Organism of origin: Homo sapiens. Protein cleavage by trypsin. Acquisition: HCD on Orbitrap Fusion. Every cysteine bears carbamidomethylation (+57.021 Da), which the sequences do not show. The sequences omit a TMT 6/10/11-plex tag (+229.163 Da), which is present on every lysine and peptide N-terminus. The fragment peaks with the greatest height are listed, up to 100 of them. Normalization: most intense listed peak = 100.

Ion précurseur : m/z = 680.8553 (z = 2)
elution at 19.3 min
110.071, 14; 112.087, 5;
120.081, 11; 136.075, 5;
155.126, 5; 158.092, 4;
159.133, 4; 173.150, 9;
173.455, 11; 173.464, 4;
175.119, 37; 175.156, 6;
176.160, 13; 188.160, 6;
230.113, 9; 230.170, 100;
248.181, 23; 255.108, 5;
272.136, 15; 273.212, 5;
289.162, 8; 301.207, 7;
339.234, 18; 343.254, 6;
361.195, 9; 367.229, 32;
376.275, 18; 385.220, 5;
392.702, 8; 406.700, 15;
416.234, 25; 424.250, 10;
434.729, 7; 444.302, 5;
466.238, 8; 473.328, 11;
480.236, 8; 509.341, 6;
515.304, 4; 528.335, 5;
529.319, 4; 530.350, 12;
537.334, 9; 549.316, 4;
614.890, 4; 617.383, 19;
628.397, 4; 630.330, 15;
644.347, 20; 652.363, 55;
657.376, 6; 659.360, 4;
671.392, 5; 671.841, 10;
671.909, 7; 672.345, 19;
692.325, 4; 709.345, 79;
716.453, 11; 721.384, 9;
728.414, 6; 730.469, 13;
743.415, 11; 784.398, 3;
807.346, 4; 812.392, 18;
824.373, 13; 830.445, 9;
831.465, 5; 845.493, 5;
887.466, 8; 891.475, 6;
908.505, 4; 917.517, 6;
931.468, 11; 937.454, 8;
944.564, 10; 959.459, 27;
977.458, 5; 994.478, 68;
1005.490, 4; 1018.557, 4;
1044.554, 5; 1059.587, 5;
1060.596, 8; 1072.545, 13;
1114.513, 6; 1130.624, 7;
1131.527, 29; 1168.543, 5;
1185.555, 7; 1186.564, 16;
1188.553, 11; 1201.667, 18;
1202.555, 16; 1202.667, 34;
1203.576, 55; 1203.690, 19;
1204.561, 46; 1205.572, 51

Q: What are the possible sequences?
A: HGIN[Deamidated]CFINR, 99%

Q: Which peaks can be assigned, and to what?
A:
ion	m/z
cleaved tag	230.170
y5	709.345
y8	994.478
b4	652.363
y1	175.119
b1	367.229
b6	959.459
precursor-NH3²⁺	672.345
b5	812.392
a1	339.234
b5²⁺	406.700
y2-NH3	272.136
imm(H)	110.071
y6	824.373
b7	1072.545
a6	931.468
imm(F)	120.081
b2	424.250
b3	537.334
y7	937.454
y2	289.162
b6²⁺	480.236
a3	509.341
a7	1044.554
y8-NH3	977.458
imm(R-NH3)	112.087
y3-NH3	385.220
y1-NH3	158.092
y4	549.316
y6-NH3	807.346
y5-NH3	692.325
a5	784.398

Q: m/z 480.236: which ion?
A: The signal at m/z 480.236 corresponds to b6²⁺, namely the first 6 residues (HGINCF), charge 2+.